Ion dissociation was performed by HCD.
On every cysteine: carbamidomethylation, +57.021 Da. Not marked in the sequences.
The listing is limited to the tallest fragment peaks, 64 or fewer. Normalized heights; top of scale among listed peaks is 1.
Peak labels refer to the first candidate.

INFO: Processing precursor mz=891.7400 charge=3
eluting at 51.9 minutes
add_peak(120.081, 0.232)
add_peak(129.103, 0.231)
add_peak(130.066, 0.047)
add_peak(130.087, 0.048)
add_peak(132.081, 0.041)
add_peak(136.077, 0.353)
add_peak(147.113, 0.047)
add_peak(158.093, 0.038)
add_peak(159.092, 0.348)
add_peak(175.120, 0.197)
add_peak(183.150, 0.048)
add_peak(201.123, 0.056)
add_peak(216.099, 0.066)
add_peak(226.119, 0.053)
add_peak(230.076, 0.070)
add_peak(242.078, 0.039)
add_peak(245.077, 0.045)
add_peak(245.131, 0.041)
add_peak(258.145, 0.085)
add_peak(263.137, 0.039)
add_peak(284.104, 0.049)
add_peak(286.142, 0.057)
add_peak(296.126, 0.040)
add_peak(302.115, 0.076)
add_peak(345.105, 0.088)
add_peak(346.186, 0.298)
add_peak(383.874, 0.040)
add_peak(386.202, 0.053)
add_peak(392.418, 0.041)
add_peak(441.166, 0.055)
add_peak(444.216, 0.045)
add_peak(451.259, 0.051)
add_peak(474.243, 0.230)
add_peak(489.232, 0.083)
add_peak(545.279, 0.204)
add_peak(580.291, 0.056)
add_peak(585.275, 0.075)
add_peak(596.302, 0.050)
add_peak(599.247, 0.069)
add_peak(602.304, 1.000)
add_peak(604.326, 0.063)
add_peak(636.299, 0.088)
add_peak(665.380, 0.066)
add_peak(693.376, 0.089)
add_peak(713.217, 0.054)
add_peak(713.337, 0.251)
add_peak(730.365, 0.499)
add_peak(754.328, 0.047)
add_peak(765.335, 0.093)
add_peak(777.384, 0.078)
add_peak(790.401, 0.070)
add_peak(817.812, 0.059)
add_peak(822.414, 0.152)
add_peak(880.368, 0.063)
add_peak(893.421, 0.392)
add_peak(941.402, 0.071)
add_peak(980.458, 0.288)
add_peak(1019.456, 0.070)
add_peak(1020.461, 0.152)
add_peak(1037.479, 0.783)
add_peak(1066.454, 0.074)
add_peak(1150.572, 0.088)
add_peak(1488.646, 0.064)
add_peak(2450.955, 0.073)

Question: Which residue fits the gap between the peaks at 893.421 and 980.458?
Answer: gap=87.037; residue=serine (S); residue mass=87.032

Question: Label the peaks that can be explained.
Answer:
120.081 → imm. F
136.077 → imm. Y
158.093 → y1-NH3
159.092 → imm. W
175.120 → y1
230.076 → internal ND
245.077 → internal ED
258.145 → internal LGS
286.142 → internal DLG
302.115 → internal DW
345.105 → internal NDD
346.186 → y3
474.243 → y4
489.232 → b5
545.279 → y5
585.275 → y6-NH3
602.304 → y6
636.299 → b6
713.337 → y7-NH3
730.365 → y7
765.335 → b7
880.368 → b8
893.421 → y8
980.458 → y9
1019.456 → y18++
1020.461 → y10-NH3
1037.479 → y10
1066.454 → b9
1150.572 → y11

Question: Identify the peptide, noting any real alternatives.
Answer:
- SSDKAFEDWLNDDLGSYQGAQGNR (prob. 90%)